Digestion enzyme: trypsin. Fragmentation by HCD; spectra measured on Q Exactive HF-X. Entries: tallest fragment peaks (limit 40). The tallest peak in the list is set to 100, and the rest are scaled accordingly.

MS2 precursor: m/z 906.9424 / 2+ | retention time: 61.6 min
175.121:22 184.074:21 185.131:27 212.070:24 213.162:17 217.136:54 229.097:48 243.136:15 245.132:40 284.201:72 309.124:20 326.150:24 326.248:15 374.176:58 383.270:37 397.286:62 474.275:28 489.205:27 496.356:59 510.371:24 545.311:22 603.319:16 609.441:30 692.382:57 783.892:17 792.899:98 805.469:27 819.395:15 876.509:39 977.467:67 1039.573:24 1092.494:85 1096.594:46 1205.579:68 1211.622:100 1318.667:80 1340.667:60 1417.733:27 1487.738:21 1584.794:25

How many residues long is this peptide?
16 residues in total.

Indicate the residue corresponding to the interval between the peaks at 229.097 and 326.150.
Gap 97.053: proline (P), residue mass 97.053.

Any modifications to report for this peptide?
The answer is yes: deamidation on N6.

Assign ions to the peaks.
* 1211.622 = y(11)
* 792.899 = y(14)++
* 1340.667 = y(12)
* 374.176 = PFE internal
* 692.382 = y(6)
* 217.136 = PF-CO internal
* 229.097 = b(2)
* 1096.594 = y(10)
* 245.132 = PF internal
* 876.509 = y(8)
* 474.275 = y(4)
* 805.469 = y(7)
* 185.131 = AI internal
* 489.205 = PFEN(deam) internal
* 1584.794 = y(14)
* 326.150 = b(3)
* 1039.573 = y(9)
* 212.070 = b(2)-NH3
* 175.121 = y(1)
* 545.311 = y(5)
* 1487.738 = y(13)
* 309.124 = b(3)-NH3
* 783.892 = y(14)-H2O++
* 243.136 = LE internal

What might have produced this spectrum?
NNPFEN(deam)GYAIFAGLER
How sure: 99%
Lower-ranked matches: none

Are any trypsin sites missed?
Missed cleavages: none.

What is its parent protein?
Nicotinate phosphoribosyltransferase (CKN69_00225, A0A2R7ZXR6, Carnobacterium divergens), residues 43 to 58; number of other genes with the same peptide: 1.